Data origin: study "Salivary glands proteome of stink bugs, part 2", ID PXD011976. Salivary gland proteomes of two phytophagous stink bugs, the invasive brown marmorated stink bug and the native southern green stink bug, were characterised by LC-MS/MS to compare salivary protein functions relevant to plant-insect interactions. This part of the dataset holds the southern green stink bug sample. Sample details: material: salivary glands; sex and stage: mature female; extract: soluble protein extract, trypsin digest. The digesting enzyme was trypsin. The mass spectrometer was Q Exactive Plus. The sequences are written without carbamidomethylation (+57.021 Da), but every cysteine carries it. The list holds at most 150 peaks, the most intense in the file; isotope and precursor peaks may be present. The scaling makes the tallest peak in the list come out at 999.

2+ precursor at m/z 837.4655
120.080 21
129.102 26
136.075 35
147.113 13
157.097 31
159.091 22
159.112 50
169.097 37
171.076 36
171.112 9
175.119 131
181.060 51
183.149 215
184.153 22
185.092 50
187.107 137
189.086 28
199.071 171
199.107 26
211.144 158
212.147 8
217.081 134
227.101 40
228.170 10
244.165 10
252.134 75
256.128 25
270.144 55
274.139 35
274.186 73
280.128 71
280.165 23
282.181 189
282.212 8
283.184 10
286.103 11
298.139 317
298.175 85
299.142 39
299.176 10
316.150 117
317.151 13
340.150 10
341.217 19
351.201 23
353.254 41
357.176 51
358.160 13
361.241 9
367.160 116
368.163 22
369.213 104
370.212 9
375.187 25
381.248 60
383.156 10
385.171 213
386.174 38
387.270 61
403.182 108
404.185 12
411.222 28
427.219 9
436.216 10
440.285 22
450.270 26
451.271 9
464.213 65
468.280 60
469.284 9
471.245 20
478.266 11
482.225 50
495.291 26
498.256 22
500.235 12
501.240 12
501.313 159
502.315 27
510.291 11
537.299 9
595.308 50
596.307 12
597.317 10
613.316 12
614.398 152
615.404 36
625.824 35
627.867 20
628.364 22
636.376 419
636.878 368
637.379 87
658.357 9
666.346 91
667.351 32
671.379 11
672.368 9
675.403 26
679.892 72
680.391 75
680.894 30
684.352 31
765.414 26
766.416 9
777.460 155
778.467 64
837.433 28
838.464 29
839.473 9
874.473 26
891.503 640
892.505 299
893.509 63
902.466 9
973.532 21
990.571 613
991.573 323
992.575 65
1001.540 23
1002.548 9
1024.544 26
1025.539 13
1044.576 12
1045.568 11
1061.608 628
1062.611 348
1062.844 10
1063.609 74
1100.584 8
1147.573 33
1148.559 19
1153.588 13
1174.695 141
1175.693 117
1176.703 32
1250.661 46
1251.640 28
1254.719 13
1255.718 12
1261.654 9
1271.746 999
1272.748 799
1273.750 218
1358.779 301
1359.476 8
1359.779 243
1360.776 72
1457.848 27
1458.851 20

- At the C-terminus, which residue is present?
  R = arginine.

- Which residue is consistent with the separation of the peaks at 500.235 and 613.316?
  Measured gap 113.081 versus residue mass 113.084: a match to leucine or isoleucine (L/I).

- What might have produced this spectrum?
  ESVSPLAVNYLNLVR (almost certain)

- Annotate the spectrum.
  - Imm-Y, 136.075
- int SP-CO, 157.097
- int SV-CO, 159.112
- int SV-H2O, 169.097
- int AV, 171.112
- y1, 175.119
- int PL-CO, 183.149
- int PL-CO isotope, 184.153
- int SP, 185.092
- int SV, 187.107
- a2, 189.086
- b2-H2O, 199.071
- int PL, 211.144
- int PL isotope, 212.147
- b2, 217.081
- int SVS-H2O, 256.128
- int SVS, 274.139
- y2, 274.186
- int SPL-H2O, 280.165
- int PLA, 282.181
- int PLA isotope, 283.184
- b3-H2O, 298.139
- int SPL, 298.175
- b3-H2O isotope, 299.142
- int SPL isotope, 299.176
- b3, 316.150
- b3 isotope, 317.151
- int LNL, 341.217
- int SPLA, 369.213
- a4, 375.187
- int PLAV, 381.248
- b4-H2O, 385.171
- b4-H2O isotope, 386.174
- y3, 387.270
- b4, 403.182
- b4 isotope, 404.185
- int LNLV, 440.285
- b5-H2O, 482.225
- int PLAVN, 495.291
- b5, 500.235
- y4, 501.313
- y4 isotope, 502.315
- b6-H2O, 595.308
- b6-H2O isotope, 596.307
- b6, 613.316
- y5, 614.398
- y5 isotope, 615.404
- y11-NH3^2, 627.867
- y11-NH3^2 isotope, 628.364
- y11^2, 636.376
- y11^2 isotope, 636.878
- y11^2 2nd isotope, 637.379
- int PLAVNY, 658.357
- b7-H2O, 666.346
- b7-H2O isotope, 667.351
- y12-NH3^2, 671.379
- y12^2, 679.892
- y12^2 isotope, 680.391
- y12^2 2nd isotope, 680.894
- b7, 684.352
- b8-H2O, 765.414
- b8-H2O isotope, 766.416
- y6, 777.460
- y6 isotope, 778.467
- y7-NH3, 874.473
- y7, 891.503
- y7 isotope, 892.505
- y7 2nd isotope, 893.509
- y8, 990.571
- y8 isotope, 991.573
- y8 2nd isotope, 992.575
- y9-NH3, 1044.576
- y9, 1061.608
- y9 isotope, 1062.611
- y9 2nd isotope, 1063.609
- y10, 1174.695
- y10 isotope, 1175.693
- y10 2nd isotope, 1176.703
- y11-NH3, 1254.719
- y11-NH3 isotope, 1255.718
- y11, 1271.746
- y11 isotope, 1272.748
- y11 2nd isotope, 1273.750
- y12, 1358.779
- y12 isotope, 1359.779
- y12 2nd isotope, 1360.776
- y13, 1457.848
- y13 isotope, 1458.851

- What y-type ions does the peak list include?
  y1, y2, y3, y4, y5, y6, y7, y8, y9, y10, y11, y12 and y13.

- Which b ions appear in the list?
  b2, b3, b4, b5, b6 and b7.

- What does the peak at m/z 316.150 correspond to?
  Ion: b3. m/z: 316.150. Corresponds to the first 3 residues (ESV), charge 1+.

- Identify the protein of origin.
  Lipase maturation factor (NEZAVI_LOCUS13914, A0A9P0HPM0), residues 599 to 613.